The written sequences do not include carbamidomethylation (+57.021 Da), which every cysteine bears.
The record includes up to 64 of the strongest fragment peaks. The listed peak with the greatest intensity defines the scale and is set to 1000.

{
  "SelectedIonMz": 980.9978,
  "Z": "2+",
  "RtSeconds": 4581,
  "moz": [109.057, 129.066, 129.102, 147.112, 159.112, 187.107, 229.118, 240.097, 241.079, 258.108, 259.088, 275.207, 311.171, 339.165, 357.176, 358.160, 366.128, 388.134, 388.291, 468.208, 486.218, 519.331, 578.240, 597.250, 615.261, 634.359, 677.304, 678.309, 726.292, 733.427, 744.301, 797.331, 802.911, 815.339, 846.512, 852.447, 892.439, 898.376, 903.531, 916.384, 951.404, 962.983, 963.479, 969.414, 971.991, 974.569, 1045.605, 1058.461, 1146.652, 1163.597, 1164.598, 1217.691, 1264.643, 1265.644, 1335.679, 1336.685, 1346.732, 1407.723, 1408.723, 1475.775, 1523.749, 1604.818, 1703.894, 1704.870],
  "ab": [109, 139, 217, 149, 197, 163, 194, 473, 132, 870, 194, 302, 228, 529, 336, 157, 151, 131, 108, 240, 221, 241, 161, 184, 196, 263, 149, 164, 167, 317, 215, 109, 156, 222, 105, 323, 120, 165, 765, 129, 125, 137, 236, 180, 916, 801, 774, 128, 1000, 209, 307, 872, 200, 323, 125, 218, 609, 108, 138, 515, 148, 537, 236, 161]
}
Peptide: EQVEEEATAAGIVDMIKK
Conf.: 99%
Modified residues: none; Formula: C83H141N21O31S; Monoisotopic mass: 1959.9823 Da; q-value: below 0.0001; Measured neutral mass: 1959.981 Da; Residues the ladder does not order: E1-Q2
Explained peaks: 129.066 = internal AG; 129.102 = y1-H2O; 147.112 = y1; 229.118 = internal VE; 240.097 = b2-H2O; 241.079 = b2-NH3; 258.108 = b2; 275.207 = y2; 339.165 = b3-H2O; 357.176 = b3; 358.160 = internal VEE; 388.134 = internal EEE; 388.291 = y3; 468.208 = b4-H2O; 486.218 = b4; 519.331 = y4; 597.250 = b5-H2O; 615.261 = b5; 634.359 = y5; 726.292 = b6-H2O; 733.427 = y6; 744.301 = b6; 797.331 = b7-H2O; 802.911 = y15++; 815.339 = b7; 846.512 = y7; 852.447 = y16++; 898.376 = b8-H2O; 903.531 = y8; 916.384 = b8; 969.414 = b9-H2O; 971.991 = precursor-H2O++; 974.569 = y9; 1045.605 = y10; 1058.461 = b10; 1146.652 = y11; 1217.691 = y12; 1346.732 = y13; 1475.775 = y14; 1604.818 = y15; 1703.894 = y16

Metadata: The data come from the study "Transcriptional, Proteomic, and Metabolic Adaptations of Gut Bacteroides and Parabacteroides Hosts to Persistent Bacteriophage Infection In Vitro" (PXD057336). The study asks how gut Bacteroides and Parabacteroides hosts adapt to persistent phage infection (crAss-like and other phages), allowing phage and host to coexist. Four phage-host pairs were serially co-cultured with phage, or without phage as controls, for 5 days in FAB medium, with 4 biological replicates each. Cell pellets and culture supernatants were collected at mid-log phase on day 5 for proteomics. Digested with trypsin. Setup: Orbitrap Exploris 480, HCD.